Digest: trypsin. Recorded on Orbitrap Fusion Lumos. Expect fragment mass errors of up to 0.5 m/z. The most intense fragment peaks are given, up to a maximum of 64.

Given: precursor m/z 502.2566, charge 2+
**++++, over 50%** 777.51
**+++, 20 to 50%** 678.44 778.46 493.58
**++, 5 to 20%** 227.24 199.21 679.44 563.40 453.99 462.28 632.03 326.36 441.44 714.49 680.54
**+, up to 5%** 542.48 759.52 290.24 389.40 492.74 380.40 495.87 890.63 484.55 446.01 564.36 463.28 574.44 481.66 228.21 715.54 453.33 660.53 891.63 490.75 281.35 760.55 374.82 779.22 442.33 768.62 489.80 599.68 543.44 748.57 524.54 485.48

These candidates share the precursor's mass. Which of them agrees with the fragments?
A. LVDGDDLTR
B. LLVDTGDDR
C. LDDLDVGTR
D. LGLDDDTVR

Choice B, LLVDTGDDR. The b and y ion matches total 3 for A, 14 for B, 3 for C and 4 for D.

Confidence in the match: 0.99
Peak assignments:
199.21: a2
227.24: b2
290.24: y2
326.36: b3
389.40: y7²⁺
441.44: b4
442.33: b4+i
446.01: y8²⁺
462.28: y4
463.28: y4+i
493.58: precursor-H2O²⁺
542.48: b5
543.44: b5+i
563.40: y5
564.36: y5+i
678.44: y6
679.44: y6+i
714.49: b7
715.54: b7+i
759.52: y7-H2O
760.55: y7-H2O+i
777.51: y7
778.46: y7+i
890.63: y8
891.63: y8+i